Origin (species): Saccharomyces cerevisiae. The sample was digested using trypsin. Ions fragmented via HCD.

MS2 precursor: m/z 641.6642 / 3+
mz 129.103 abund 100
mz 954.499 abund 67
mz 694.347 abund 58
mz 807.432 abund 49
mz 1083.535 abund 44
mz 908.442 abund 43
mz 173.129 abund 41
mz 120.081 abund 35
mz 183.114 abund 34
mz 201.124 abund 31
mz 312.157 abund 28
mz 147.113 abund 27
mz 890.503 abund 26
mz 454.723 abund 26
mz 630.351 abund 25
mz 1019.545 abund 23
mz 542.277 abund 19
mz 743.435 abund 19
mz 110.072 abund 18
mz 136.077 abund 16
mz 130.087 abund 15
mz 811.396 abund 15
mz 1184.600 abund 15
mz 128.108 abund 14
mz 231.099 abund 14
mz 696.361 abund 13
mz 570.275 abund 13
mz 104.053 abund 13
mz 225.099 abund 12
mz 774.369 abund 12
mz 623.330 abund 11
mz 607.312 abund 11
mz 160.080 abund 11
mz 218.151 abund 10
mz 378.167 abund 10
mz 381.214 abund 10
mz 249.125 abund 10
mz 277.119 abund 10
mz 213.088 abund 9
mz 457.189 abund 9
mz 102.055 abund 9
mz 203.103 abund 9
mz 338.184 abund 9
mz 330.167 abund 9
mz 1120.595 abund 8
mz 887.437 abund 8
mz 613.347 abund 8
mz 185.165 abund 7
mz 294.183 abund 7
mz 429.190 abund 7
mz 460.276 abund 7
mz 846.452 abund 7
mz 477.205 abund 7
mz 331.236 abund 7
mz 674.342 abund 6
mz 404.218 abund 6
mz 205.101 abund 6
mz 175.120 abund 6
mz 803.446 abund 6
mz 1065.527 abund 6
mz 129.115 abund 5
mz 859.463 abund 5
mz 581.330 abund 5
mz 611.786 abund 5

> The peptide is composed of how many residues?
17 residues.

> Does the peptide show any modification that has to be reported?
The answer is yes: deamidation on N11.

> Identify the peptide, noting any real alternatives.
MTSHLFGLKPN(+0.98)DTVSFK (99%)

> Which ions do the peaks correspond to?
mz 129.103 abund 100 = y1-H2O
mz 954.499 abund 67 = unknown
mz 694.347 abund 58 = unknown
mz 807.432 abund 49 = unknown
mz 1083.535 abund 44 = unknown
mz 908.442 abund 43 = y8
mz 173.129 abund 41 = unknown
mz 120.081 abund 35 = imm F
mz 183.114 abund 34 = unknown
mz 201.124 abund 31 = unknown
mz 312.157 abund 28 = unknown
mz 147.113 abund 27 = y1
mz 890.503 abund 26 = unknown
mz 454.723 abund 26 = y8++
mz 630.351 abund 25 = unknown
mz 1019.545 abund 23 = unknown
mz 542.277 abund 19 = a5
mz 743.435 abund 19 = unknown
mz 110.072 abund 18 = imm H
mz 136.077 abund 16 = unknown
mz 130.087 abund 15 = y1-NH3
mz 811.396 abund 15 = y7
mz 1184.600 abund 15 = unknown
mz 128.108 abund 14 = unknown
mz 231.099 abund 14 = unknown
mz 696.361 abund 13 = y6
mz 570.275 abund 13 = b5
mz 104.053 abund 13 = imm M
mz 225.099 abund 12 = unknown
mz 774.369 abund 12 = b7
mz 623.330 abund 11 = unknown
mz 607.312 abund 11 = unknown
mz 160.080 abund 11 = unknown
mz 218.151 abund 10 = unknown
mz 378.167 abund 10 = unknown
mz 381.214 abund 10 = y3
mz 249.125 abund 10 = unknown
mz 277.119 abund 10 = unknown
mz 213.088 abund 9 = unknown
mz 457.189 abund 9 = b4
mz 102.055 abund 9 = unknown
mz 203.103 abund 9 = unknown
mz 338.184 abund 9 = int(SHL)
mz 330.167 abund 9 = unknown
mz 1120.595 abund 8 = unknown
mz 887.437 abund 8 = b8
mz 613.347 abund 8 = unknown
mz 185.165 abund 7 = unknown
mz 294.183 abund 7 = y2
mz 429.190 abund 7 = unknown
mz 460.276 abund 7 = unknown
mz 846.452 abund 7 = unknown
mz 477.205 abund 7 = unknown
mz 331.236 abund 7 = unknown
mz 674.342 abund 6 = unknown
mz 404.218 abund 6 = unknown
mz 205.101 abund 6 = a2
mz 175.120 abund 6 = unknown
mz 803.446 abund 6 = unknown
mz 1065.527 abund 6 = unknown
mz 129.115 abund 5 = unknown
mz 859.463 abund 5 = unknown
mz 581.330 abund 5 = y5
mz 611.786 abund 5 = unknown